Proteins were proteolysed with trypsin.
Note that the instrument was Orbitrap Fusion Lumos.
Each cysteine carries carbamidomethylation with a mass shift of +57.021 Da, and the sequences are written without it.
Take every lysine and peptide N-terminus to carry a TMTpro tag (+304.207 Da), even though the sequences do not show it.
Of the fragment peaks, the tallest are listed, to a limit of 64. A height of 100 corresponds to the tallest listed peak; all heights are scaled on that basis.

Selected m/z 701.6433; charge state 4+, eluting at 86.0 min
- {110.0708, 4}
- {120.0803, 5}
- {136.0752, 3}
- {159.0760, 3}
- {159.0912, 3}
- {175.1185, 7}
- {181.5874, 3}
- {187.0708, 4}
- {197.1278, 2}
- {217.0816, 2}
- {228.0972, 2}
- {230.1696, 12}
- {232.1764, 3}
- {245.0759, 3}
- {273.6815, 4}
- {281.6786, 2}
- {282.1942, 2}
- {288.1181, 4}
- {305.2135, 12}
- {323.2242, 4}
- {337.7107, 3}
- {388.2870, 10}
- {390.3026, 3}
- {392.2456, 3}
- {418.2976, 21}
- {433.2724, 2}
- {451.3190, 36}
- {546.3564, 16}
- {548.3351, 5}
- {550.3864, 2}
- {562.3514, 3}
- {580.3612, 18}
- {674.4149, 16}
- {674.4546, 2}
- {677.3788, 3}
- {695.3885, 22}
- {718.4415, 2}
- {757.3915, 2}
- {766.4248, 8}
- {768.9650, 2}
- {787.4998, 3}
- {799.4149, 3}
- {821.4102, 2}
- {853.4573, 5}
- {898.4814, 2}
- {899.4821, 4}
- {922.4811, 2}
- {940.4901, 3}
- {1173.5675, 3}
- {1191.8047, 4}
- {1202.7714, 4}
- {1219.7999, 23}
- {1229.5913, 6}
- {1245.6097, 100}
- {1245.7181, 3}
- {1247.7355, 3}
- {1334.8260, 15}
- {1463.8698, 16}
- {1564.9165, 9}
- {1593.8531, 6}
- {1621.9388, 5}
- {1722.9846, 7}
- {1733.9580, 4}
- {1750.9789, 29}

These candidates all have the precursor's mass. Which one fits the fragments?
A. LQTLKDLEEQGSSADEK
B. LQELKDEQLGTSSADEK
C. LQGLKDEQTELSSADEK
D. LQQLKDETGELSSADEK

D

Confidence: high
Fragment assignments: 451.3190 y1+ | 580.3612 y2+ | 695.3885 y3+ | 766.4248 y4+ | 853.4573 y5+ | 940.4901 y6+ | 418.2976 b1+ | 546.3564 b2+ | 674.4149 b3+ | 787.4998 b4+ | 1219.7999 b5+ | 1334.8260 b6+ | 1463.8698 b7+ | 1564.9165 b8+ | 1621.9388 b9+ | 1750.9789 b10+ | 562.3514 y2-H2O+ | 281.6786 y2-H2O++ | 677.3788 y3-H2O+ | 922.4811 y6-H2O+ | 1202.7714 b5-NH3+ | 1733.9580 b10-NH3+ | 390.3026 a1+ | 1191.8047 a5+ | 1722.9846 a10+ | 159.0760 int(TG) | 187.0708 int(GE) | 217.0816 int(DE-CO) | 245.0759 int(DE) | 288.1181 int(ETG) | 548.3351 int(KD) | 674.4546 int(QLK) | 305.2135 tag ion